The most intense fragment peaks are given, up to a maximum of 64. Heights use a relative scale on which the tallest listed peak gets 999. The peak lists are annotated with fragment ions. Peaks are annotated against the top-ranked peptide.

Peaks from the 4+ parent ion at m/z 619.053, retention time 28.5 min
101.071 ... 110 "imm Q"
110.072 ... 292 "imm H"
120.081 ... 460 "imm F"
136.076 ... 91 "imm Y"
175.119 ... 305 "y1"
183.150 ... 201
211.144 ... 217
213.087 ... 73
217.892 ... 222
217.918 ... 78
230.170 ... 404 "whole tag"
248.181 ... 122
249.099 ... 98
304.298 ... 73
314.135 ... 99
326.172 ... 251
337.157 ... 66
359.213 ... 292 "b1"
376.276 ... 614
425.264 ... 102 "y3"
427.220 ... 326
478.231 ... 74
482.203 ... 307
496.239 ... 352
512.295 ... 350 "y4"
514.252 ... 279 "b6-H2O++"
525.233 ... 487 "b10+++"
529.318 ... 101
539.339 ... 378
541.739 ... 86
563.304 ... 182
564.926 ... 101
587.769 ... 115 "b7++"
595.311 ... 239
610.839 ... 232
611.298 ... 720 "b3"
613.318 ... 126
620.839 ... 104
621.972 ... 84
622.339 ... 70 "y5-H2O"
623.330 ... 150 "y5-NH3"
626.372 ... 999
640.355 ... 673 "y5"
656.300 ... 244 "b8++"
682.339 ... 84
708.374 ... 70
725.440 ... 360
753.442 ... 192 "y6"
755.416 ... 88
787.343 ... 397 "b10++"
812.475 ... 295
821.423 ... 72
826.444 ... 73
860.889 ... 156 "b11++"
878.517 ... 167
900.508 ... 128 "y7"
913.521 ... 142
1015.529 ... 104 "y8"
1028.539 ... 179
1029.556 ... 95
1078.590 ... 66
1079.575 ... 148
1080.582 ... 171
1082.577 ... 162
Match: (tmt)-EHDYRDEHFDFIQSHIR
How sure: secure, 99%
Runners-up: n/a
Modifications: a TMT 6/10/11-plex tag on the N-terminus | Molecular formula: C107[13C]4H158N31[15N]O33 | Monoisotopic mass: 2472.1774 Da | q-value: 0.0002 | From protein: Cytoplasmic dynein 1 light intermediate chain 1 (Dync1li1, Q9QXU8) | Protein positions: 256-272 | Protein's organism: Rattus norvegicus | Precursor neutral mass: 2472.183 Da

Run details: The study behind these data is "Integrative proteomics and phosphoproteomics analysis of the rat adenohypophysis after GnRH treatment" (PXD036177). Biological source: Rattus norvegicus. Recorded for this sample: material: adenohypophysis; multiplexed conditions: negative control and GnRH (gonadorelin) treated. Enzymatic digestion was performed using trypsin. Data were collected with HCD fragmentation on Q Exactive HF.